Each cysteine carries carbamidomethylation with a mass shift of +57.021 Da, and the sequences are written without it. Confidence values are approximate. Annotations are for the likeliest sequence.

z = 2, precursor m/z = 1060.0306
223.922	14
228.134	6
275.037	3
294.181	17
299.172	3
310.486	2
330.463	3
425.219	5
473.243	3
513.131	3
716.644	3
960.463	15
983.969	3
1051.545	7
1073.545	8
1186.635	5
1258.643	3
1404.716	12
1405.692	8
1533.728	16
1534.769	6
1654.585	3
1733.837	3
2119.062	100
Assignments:
- 294.181: y2
- 299.172: internal ALN
- 425.219: y3
- 473.243: b5
- 960.463: y7
- 1073.545: y8
- 1186.635: y9
- 1404.716: y11
- 1533.728: y12
- 1733.837: y14
- 2119.062: p
Candidate: SALNSLESMLISRYEMFK
Match confidence: 99%
Taxon: Nitrososphaera viennensis
Measured neutral mass: 2118.047 Da

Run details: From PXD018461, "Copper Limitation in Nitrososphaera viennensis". Biological source: Nitrososphaera viennensis EN76. The peptides come from proteins digested with trypsin. Measurements were performed with Q Exactive Plus as the instrument. Peaks come from MaxQuant's processed lists, in which most multiply charged fragments are given as 1+.